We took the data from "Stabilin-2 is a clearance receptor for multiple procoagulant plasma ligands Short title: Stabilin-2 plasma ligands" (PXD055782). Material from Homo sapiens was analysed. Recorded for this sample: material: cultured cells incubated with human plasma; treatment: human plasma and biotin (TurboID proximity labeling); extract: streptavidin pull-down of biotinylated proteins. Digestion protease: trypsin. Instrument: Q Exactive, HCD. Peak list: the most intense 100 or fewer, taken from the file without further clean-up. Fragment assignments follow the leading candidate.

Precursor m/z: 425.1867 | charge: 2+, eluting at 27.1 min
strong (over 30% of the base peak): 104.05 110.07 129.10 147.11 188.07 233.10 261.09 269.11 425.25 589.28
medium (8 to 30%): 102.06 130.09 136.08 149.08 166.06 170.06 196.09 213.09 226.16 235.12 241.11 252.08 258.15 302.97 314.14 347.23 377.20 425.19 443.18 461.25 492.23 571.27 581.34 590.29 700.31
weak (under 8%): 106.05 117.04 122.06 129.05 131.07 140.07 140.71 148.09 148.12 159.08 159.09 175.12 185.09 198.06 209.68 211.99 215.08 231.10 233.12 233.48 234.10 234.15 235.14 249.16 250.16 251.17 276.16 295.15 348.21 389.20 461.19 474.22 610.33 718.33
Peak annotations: y1 at 147.11; y2 at 276.16; y3 at 377.20; y4 at 492.23; y5 at 589.28; y5^2+ at 295.15; y6 at 718.33; b2 at 261.09; y1-H2O at 129.10; y1-NH3 at 130.09; y2-H2O at 258.15; y4-H2O at 474.22; y5-H2O at 571.27; y6-H2O at 700.31; a2 at 233.10; internal PD-CO at 185.09; internal PD at 213.09; internal TE at 231.10; internal PDT at 314.14; internal EPDT at 443.18; Imm-E at 102.06; Imm-M at 104.05; y1 isotope at 148.12; a2 isotope at 234.10; y5 isotope at 590.29
Putative peptide: MEPDTEK (prob. 99%)
Molecular formula: C34H56N8O15S
Precursor error: +0.3 ppm
Intensity explained: 56%
Protein's organism: Homo sapiens